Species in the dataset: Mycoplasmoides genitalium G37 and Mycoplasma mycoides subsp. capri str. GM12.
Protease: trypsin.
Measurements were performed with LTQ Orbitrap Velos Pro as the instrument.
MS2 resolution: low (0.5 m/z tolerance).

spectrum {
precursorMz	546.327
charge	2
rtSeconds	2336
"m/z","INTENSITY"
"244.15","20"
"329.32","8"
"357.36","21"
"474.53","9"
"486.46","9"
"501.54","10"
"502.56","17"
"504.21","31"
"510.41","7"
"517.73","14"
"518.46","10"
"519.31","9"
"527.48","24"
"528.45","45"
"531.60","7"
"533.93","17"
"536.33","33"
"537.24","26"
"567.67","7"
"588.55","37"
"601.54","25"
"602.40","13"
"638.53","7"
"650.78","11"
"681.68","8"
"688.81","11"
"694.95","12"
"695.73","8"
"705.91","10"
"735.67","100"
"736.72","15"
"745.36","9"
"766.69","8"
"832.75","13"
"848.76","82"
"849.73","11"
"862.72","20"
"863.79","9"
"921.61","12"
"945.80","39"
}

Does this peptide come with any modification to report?
No, none to report.

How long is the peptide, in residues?
Peptide length = 10 residues.

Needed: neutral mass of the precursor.
1090.639 Da = 2 × (m/z − 1.00728).

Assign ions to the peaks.
244.15,b3
329.32,a4
357.36,b4
474.53,y8++
486.46,b5-H2O
501.54,y4
504.21,b5
588.55,y5
735.67,y6
736.72,y6 iso1
832.75,b8
848.76,y7
849.73,y7 iso1
945.80,b9

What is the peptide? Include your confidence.
#1 SGVIFSQIIK: 99%

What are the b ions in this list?
b3, b4, b5, b8 and b9.

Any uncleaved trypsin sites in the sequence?
It has none.

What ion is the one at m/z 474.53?
m/z 474.53 is assigned as y8++, that is, the last 8 residues (VIFSQIIK), charge 2+.